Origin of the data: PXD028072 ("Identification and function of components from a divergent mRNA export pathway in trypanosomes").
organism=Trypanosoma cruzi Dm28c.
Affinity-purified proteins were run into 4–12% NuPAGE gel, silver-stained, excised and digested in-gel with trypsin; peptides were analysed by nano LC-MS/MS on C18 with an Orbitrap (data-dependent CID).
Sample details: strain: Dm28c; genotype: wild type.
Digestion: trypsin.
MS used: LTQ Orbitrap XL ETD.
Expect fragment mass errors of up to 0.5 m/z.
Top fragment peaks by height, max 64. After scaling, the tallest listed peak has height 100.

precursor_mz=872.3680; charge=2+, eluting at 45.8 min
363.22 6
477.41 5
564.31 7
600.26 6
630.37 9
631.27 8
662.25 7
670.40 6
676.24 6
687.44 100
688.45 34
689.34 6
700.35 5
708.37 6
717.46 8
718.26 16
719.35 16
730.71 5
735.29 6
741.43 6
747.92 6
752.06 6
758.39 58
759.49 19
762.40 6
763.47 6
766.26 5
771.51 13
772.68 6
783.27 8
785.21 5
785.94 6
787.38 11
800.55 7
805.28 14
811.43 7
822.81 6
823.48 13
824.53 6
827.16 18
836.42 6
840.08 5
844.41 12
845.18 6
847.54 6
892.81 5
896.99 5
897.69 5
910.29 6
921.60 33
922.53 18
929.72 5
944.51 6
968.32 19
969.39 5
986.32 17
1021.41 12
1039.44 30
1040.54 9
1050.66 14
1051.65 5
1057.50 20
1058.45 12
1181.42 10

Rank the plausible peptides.
SDTGSDMEYAPINGMR
Certainty: very strong, 99%

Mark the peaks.
363.22 [y3]; 477.41 [y4]; 687.44 [y6]; 758.39 [y7]; 921.60 [y8]; 1050.66 [y9]; 1181.42 [y10]; 771.51 [y14++]; 823.48 [b8]; 986.32 [b9]; 1057.50 [b10]; 670.40 [y6-NH3]; 741.43 [y7-NH3]; 676.24 [b7-H2O]; 805.28 [b8-H2O]; 968.32 [b9-H2O]; 1039.44 [b10-H2O]; 688.45 [y6 iso1]; 759.49 [y7 iso1]; 824.53 [b8 iso1]; 922.53 [y8 iso1]; 969.39 [b9-H2O iso1]; 1040.54 [b10-H2O iso1]; 1051.65 [y9 iso1]; 1058.45 [b10 iso1]

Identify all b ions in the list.
b8, b9 and b10.

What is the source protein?
aspartate transaminase (TCDM_00869, V5BVY2), residues 76 to 91.

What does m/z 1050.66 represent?
m/z 1050.66 represents y9, namely the last 9 residues (EYAPINGMR), charge 1+.